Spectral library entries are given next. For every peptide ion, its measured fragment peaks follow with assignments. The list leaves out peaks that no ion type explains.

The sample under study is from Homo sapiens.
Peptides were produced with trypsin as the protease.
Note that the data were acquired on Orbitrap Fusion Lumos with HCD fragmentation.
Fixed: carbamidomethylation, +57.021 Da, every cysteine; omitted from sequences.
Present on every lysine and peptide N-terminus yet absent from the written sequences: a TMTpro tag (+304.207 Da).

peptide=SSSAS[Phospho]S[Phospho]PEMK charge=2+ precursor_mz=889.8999
305.214 20 tag ion
392.246 14 b1
451.319 31 y1
479.278 7 b2
548.299 6 b3-H2O
566.309 9 b3
582.359 18 y2
619.336 6 b4-H2O
637.347 16 b4
706.368 13 b5-H3PO4
808.454 76 y4
840.911 100 prec-H3PO4++
873.365 6 b6-H3PO4
877.475 10 y5-H3PO4
1099.459 7 b8-H3PO4
1230.501 7 b9-H3PO4
How sure: 99%

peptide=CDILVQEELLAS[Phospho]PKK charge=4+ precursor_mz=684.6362
228.133 9 internal VQ
241.081 8 internal EE-H2O
258.108 13 internal QE
259.092 7 internal EE
305.213 3 tag ion
357.176 5 internal VQE
369.139 5 internal QEE-H2O
387.150 15 internal QEE
451.319 9 y1
465.244 5 b1
486.218 4 internal VQEE
490.840 70 y3++
525.351 24 y4-H3PO4++
560.869 64 y5-H3PO4++
574.339 14 y4++
580.271 35 b2
609.858 17 y5++
617.411 27 y6-H3PO4++
666.400 13 y6++
673.953 17 y7-H3PO4++
693.355 72 b3
722.942 6 y7++
738.474 15 y8-H3PO4++
778.452 8 y8-H2O++
802.996 17 y9-H3PO4++
806.439 100 b4
842.978 4 y9-H2O++
851.985 5 y9++
867.025 11 y10-H3PO4++
877.513 3 a5
905.507 65 b5
907.501 5 y10-NH3++
916.558 4 y11-H3PO4++
980.673 5 y3
1033.565 16 b6
1120.731 5 y5-H3PO4
1291.650 9 b8
How sure: 99%

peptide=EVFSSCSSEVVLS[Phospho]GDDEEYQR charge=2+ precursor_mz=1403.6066
175.118 6 y1
303.177 2 y2
305.213 3 tag ion
406.262 2 a1
434.256 16 b1
466.240 4 y3
505.330 3 a2
533.324 11 b2
595.282 6 y4
652.396 2 a3
680.392 11 b3
706.314 1 y5-H2O
724.324 19 y5
767.425 6 b4
836.446 2 b5-H2O
839.350 16 y6
854.456 4 b5
954.377 2 y7
986.485 2 a6
1011.398 13 y8
1014.486 3 b6
1080.419 12 y9-H3PO4
1101.516 4 b7
1170.541 1 b8-H2O
1188.548 3 b8
1193.503 20 y10-H3PO4
1289.603 1 a9
1292.571 10 y11-H3PO4
1299.583 2 b9-H2O
1317.591 11 b9
1354.616 100 prec-H3PO4++
1388.665 1 a10
1391.638 5 y12-H3PO4
1416.659 11 b10
1515.727 10 b11
1520.681 1 y13-H3PO4
1607.708 2 y14-H3PO4
1628.808 3 b12
1694.740 3 y15-H3PO4
1697.832 2 b13-H3PO4
1854.782 2 y16-H3PO4
1869.875 2 b15-H3PO4
1941.803 3 y17-H3PO4
1984.915 2 b16-H3PO4
How sure: 99%